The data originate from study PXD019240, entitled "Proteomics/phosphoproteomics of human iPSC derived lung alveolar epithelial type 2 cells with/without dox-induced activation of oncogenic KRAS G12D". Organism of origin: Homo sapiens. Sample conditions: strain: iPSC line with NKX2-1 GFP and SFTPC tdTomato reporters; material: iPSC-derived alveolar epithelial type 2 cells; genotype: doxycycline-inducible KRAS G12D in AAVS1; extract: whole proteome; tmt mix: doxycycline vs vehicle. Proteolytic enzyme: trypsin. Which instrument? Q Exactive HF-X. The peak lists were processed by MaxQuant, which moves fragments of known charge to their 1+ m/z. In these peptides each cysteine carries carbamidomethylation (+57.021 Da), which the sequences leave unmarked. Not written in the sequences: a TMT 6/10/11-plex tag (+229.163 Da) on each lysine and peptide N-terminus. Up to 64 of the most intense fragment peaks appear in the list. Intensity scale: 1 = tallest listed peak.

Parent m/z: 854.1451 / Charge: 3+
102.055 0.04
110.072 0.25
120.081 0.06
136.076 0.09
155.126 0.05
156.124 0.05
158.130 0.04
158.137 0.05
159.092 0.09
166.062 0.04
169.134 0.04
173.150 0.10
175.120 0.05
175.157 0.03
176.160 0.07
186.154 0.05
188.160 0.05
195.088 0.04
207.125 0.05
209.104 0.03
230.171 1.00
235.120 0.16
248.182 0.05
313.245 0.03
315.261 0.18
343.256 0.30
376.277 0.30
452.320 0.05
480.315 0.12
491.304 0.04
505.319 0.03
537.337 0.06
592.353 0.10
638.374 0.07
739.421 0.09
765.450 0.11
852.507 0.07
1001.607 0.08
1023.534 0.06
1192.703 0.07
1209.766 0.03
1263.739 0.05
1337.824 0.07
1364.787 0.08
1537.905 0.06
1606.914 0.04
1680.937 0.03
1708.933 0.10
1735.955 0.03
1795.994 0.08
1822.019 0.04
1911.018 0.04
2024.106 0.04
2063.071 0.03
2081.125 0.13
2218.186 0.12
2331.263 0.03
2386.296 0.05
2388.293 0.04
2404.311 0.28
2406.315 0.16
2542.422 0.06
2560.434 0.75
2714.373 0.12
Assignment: LHGLDEEAEQKLFSEK, probability 0.99
Chemical formula: C106[13C]12H189N24[15N]3O35
Matched intensity: 64%
Protein match: DNA replication licensing factor MCM4 (MCM4, P33991)
Protein's organism: Homo sapiens
Observed mass: 2559.413 Da
Fragment ions: {"102.055": "Imm-E", "110.072": "Imm-H", "120.081": "Imm-F", "230.171": "cleaved tag", "315.261": "a1", "343.256": "b1", "376.277": "y1", "452.320": "a2", "480.315": "b2", "505.319": "y2", "537.337": "b3", "592.353": "y3", "739.421": "y4", "765.450": "b5", "852.507": "y5", "1023.534": "b7", "1209.766": "y6", "1337.824": "y7", "1537.905": "y9", "1680.937": "a11", "1708.933": "b11", "1795.994": "y11", "1822.019": "b12", "1911.018": "y12", "2024.106": "y13", "2081.125": "y14", "2218.186": "y15", "2560.434": "precursor"}